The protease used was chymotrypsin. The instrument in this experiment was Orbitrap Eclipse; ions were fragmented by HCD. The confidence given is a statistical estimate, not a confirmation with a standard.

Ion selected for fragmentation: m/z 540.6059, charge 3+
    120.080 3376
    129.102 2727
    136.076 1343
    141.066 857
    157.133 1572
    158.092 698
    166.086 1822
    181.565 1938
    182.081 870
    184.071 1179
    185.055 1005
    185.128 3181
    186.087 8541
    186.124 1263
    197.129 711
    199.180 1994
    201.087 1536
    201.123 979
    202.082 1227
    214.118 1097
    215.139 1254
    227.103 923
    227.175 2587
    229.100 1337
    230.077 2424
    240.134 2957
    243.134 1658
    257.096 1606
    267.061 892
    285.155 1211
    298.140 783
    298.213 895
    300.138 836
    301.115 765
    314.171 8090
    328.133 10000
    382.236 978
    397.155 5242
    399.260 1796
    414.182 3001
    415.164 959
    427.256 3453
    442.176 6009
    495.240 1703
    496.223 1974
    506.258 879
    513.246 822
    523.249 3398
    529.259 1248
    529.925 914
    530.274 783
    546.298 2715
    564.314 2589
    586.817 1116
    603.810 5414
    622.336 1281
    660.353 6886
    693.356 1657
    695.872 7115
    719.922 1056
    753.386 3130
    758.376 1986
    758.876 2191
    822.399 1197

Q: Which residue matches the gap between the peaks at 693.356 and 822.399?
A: Gap: 129.043 | Match: glutamate (E) | Residue mass: 129.043

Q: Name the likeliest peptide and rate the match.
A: NDALDRLEELREF
ID confidence: 99%
Other contenders: n/a

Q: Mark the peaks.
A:
695.872,y11 2+
660.353,y10 2+
603.810,y9 2+
120.080,imm. F
753.386,y12 2+
546.298,y8 2+
564.314,y4
230.077,b2
166.086,y1
693.356,y5
202.082,a2
822.399,y6
301.115,b3